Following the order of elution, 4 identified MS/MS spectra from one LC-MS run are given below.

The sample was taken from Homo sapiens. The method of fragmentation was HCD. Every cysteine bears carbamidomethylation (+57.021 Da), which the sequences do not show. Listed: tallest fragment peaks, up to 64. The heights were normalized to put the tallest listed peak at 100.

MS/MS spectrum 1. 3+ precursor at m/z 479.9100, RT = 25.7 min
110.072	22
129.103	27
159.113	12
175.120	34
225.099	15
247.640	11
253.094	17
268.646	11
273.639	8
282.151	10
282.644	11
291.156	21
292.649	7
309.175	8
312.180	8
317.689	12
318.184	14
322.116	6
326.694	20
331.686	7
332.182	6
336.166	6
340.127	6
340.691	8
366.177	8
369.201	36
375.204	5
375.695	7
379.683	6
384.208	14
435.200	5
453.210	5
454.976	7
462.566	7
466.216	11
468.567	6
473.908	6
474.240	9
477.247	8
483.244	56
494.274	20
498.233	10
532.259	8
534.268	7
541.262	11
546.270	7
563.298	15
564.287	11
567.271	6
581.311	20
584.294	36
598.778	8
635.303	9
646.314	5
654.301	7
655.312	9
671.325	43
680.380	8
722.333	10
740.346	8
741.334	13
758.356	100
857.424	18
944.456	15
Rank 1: KLDHSVSSTNGHR
Confidence: probable
Precursor mass error: -2.7 ppm
Explained intensity: 78%
Protein's organism: Homo sapiens
Order not shown by the fragments: none
Ions assigned: y7 758.36, y4 483.24, y6 671.33, y5 584.29, y3 369.20, y1 175.12, Imm-H 110.07, b5++ 291.16, b5 581.31, b4 494.27, y8 857.42, internal DH 253.09, y9 944.46, internal HS 225.10, b5-H2O 563.30, b7++ 384.21, y7-NH3 741.33, b5-NH3++ 282.64, y4-NH3 466.22, y10++ 541.26, b4++ 247.64, b5-H2O++ 282.15, precursor-NH3+++ 474.24, y12++ 655.31, y2 312.18, b4-NH3 477.25, y10-H2O++ 532.26, b6++ 340.69, y11++ 598.78, b6 680.38, internal LDH 366.18, y7-H2O 740.35, y6-NH3 654.30, b6-H2O++ 331.69, b7-NH3++ 375.70, y5++ 292.65, precursor-H2O+++ 473.91, internal DHS 340.13, internal DHS-H2O 322.12, y6++ 336.17, y7++ 379.68, y5-NH3 567.27, y12-H2O++ 646.31, b7-H2O++ 375.20, internal LDHS 453.21

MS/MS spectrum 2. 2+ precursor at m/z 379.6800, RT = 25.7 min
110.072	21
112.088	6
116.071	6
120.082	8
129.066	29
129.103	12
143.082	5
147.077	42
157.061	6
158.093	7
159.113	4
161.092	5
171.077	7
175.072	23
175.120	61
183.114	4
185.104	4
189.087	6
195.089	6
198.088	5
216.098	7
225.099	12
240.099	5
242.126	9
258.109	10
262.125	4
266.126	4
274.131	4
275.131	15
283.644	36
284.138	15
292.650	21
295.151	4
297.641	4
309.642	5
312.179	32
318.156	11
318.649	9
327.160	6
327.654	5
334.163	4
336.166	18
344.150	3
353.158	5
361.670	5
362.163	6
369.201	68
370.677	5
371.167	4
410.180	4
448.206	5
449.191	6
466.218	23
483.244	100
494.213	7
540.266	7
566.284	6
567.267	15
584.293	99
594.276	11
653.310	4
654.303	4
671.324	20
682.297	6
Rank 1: SSTNGHR
Confidence: probable
Precursor mass error: -1.7 ppm
Explained intensity: 77%
Protein's organism: Homo sapiens
Order not shown by the fragments: none
Ions assigned: y4 483.24, y5 584.29, y3 369.20, y1 175.12, a2 147.08, y5-H2O++ 283.64, y2 312.18, y4-NH3 466.22, b2 175.07, Imm-H 110.07, y5++ 292.65, y6 671.32, y6++ 336.17, y5-NH3++ 284.14, y5-NH3 567.27, b3-H2O 258.11, y4++ 242.13, internal TN 216.10, y1-NH3 158.09, internal ST-H2O 171.08, internal GH 195.09, Imm-R-NH3 112.09, y5-H2O 566.28, internal ST 189.09, b2-H2O 157.06, y6-H2O++ 327.16, y6-NH3++ 327.65, internal ST-CO 161.09, internal TN-H2O 198.09, precursor-H2O++ 370.68, precursor-NH3++ 371.17, internal TNGH 410.18, y6-NH3 654.30, y6-H2O 653.31, y2-NH3 295.15

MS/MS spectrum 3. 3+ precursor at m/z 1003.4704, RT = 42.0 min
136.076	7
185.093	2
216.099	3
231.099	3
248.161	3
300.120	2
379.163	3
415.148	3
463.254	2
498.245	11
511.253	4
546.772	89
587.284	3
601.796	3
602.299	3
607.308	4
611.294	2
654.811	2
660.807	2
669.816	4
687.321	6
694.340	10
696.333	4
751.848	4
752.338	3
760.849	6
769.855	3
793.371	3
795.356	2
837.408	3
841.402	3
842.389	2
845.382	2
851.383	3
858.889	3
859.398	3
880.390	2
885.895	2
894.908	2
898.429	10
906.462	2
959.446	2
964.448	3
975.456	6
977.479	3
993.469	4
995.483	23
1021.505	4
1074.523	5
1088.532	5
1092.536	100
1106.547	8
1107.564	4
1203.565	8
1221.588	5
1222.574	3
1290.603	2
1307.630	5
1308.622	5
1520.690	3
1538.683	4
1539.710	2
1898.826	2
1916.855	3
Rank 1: EAPSPSHSSIIDSTEYSQPPGFSGSSQTK
Confidence: secure
Precursor mass error: +7.0 ppm
Explained intensity: 84%
Protein's organism: Homo sapiens
Order not shown by the fragments: E1-S9, T14-E15, G24-S25, S26-Q27, T28-K29
Ions assigned: y11 1092.54, y11++ 546.77, y10 995.48, y10++ 498.25, y9 898.43, y7 694.34, b12-H2O 1203.57, b11 1106.55, Imm-Y 136.08, b15-H2O++ 760.85, b10-H2O 975.46, y11-H2O 1074.52, b12 1221.59, b13 1308.62, b11-H2O 1088.53, y13 1307.63, y6 607.31, b10 993.47, b14-H2O++ 696.33, b15++ 769.86, b16++ 851.38, y2 248.16, y12-H2O++ M+1 602.30, internal YSQ 379.16, y8 841.40, b18 1916.86, internal SQ 216.10, internal TE 231.10, y10-H2O 977.48, y12-H2O++ 601.80, b15-H2O 1520.69, internal PS 185.09, b12++ 611.29, b13++ 654.81, b17++ 894.91, b17-H2O++ 885.90, b13-H2O 1290.60, y4 463.25, b18-H2O 1898.83, b9 880.39, b16-H2O++ 842.39

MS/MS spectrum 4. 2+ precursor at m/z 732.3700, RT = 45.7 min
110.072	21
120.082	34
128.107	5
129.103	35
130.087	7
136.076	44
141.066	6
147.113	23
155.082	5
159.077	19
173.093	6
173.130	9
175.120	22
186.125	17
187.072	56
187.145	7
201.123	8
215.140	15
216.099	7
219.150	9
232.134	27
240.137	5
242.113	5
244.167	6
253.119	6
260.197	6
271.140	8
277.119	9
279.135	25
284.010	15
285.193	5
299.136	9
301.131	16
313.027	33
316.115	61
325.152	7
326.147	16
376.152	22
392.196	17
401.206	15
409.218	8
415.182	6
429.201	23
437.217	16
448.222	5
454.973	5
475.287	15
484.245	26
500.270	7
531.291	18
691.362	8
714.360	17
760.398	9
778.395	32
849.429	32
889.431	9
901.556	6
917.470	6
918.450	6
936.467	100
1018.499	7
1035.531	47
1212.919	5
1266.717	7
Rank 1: GEEIVSASTDSQLK
Confidence: secure
Precursor mass error: +7.1 ppm
Explained intensity: 46%
Protein's organism: Homo sapiens
Order not shown by the fragments: G1-E2, T9-D10, S11-Q12
Ions assigned: y9 936.47, b3 316.12, b2 187.07, y10 1035.53, y1-H2O 129.10, y7 778.40, y8 849.43, y1 147.11, b4 429.20, a2 159.08, a4 401.21, y4 475.29, y6 691.36, internal SQ 216.10, y10-NH3 1018.50, y1-NH3 130.09, y9-H2O 918.45, y2 260.20